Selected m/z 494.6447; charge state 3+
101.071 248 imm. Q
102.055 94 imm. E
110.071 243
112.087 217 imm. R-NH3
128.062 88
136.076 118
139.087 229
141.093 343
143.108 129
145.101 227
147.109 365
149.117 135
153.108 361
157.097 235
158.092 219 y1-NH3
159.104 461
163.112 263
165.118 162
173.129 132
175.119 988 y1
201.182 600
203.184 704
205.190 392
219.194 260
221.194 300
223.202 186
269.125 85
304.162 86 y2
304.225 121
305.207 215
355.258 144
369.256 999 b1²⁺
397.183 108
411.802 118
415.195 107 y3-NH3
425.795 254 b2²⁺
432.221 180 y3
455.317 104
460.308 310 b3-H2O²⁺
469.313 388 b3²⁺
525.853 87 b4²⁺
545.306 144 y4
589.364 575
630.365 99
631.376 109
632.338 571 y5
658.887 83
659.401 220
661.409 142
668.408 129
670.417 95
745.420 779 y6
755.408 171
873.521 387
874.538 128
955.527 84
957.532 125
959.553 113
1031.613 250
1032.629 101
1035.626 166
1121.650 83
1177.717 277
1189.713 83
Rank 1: [iTRAQ8plex]-K[iTRAQ8plex]LSLQER (99%)
Modifications: an iTRAQ 8-plex tag on the N-terminus and an iTRAQ 8-plex tag on K1
Elemental formula: C51[13C]14H116N18[15N]2O18
Calculated mass: 1480.9187 Da
Share of listed intensity explained: 36%
Backbone bonds with an ion: 6 of 6
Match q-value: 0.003
Order not fixed by the main ion series: none

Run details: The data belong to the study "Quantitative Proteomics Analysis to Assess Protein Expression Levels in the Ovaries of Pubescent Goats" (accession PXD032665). Organism of origin: Capra hircus. Sample conditions: strain: Anhui white goat; material: ovary; itraq mix: prepubertal and pubertal ovaries. enzyme=trypsin. Instrument | Q Exactive HF.